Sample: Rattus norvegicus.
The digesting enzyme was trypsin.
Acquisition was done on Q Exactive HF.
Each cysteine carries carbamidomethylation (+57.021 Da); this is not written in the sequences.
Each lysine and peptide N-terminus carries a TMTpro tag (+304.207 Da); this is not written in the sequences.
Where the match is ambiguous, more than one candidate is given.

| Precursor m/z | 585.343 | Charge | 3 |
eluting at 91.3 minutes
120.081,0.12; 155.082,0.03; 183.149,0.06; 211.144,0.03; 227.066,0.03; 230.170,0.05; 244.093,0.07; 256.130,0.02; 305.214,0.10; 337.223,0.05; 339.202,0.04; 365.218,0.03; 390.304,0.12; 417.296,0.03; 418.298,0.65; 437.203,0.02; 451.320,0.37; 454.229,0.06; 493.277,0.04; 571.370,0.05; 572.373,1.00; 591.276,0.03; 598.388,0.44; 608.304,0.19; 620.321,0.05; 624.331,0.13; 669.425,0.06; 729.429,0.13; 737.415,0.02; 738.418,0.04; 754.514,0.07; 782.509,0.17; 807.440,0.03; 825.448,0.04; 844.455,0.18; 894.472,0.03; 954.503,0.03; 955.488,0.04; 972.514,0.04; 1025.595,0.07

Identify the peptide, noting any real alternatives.
LPGPLQDMFK
Match confidence: secure, 99%
Other possibilities: -

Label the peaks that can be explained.
120.081 = immonium F, 155.082 = internal PG, 183.149 = internal PL-CO, 211.144 = internal PL, 244.093 = internal QD, 305.214 = intact tag, 339.202 = internal PLQ, 365.218 = y3²⁺, 390.304 = a1, 418.298 = b1, 451.320 = y1, 454.229 = internal PLQD, 493.277 = internal PGPLQ, 572.373 = b3, 598.388 = y2, 608.304 = internal PGPLQD, 669.425 = b4, 729.429 = y3, 754.514 = a5, 782.509 = b5, 844.455 = y4, 954.503 = y5-H2O, 955.488 = y5-NH3, 972.514 = y5, 1025.595 = b7

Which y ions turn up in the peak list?
y1, y2, y3, y4 and y5.

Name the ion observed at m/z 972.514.
m/z 972.514 is y5: the last 5 residues (QDMFK), charge 1+.